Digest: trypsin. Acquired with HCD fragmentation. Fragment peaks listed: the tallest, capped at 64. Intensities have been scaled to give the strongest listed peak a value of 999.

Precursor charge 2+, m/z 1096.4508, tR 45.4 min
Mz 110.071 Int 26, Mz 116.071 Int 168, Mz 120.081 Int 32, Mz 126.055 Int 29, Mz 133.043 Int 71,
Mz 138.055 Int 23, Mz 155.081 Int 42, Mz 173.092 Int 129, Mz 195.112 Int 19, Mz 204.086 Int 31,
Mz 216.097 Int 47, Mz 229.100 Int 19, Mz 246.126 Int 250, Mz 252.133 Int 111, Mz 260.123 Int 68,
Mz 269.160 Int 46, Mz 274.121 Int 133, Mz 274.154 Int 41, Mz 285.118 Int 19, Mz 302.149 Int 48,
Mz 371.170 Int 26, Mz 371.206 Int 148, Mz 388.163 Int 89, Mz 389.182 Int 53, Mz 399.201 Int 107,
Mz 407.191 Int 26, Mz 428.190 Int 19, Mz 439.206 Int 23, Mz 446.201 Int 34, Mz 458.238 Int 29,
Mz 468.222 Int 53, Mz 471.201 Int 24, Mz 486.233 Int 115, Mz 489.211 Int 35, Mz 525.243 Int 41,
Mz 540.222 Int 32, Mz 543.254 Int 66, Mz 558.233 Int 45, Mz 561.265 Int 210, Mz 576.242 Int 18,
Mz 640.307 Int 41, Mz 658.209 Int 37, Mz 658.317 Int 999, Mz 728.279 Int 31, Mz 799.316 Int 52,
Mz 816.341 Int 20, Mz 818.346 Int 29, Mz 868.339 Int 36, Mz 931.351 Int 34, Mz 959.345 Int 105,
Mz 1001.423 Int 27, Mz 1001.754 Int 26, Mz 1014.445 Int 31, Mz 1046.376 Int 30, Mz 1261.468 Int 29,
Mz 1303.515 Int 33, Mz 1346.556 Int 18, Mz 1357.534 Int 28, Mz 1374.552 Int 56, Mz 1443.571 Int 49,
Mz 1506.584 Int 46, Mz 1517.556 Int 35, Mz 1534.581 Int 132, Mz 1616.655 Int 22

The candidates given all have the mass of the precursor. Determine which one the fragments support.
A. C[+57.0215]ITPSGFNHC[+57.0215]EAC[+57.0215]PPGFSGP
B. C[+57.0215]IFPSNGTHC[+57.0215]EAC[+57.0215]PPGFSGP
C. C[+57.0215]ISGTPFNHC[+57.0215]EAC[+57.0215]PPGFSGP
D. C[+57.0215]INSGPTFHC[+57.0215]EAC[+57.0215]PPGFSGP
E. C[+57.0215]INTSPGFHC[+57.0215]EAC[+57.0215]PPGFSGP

E
Matched ions (b and y): 12 for A, 12 for B, 12 for C, 13 for D and 16 for E.

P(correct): 0.99
Annotation: 110.071 -> imm. H; 116.071 -> y1; 120.081 -> imm. F; 133.043 -> a1; 155.081 -> y2-H2O; 173.092 -> y2; 195.112 -> PP internal; 216.097 -> NT internal; 246.126 -> a2; 252.133 -> PPG internal; 260.123 -> y3; 274.121 -> b2; 302.149 -> PGF internal; 388.163 -> b3; 389.182 -> y4-H2O; 399.201 -> PPGF internal; 407.191 -> y4; 439.206 -> PGFH internal; 446.201 -> y5-H2O; 471.201 -> b4-H2O; 486.233 -> PPGFS internal; 489.211 -> b4; 543.254 -> y6-H2O; 558.233 -> b5-H2O; 561.265 -> y6; 576.242 -> b5; 640.307 -> y7-H2O; 658.317 -> y7; 728.279 -> PGFHC[+57.0215]E internal; 818.346 -> y8; 1014.445 -> b9; 1303.515 -> b11; 1346.556 -> a12; 1357.534 -> b12-NH3; 1374.552 -> b12; 1506.584 -> a13; 1517.556 -> b13-NH3; 1534.581 -> b13; 1616.655 -> y15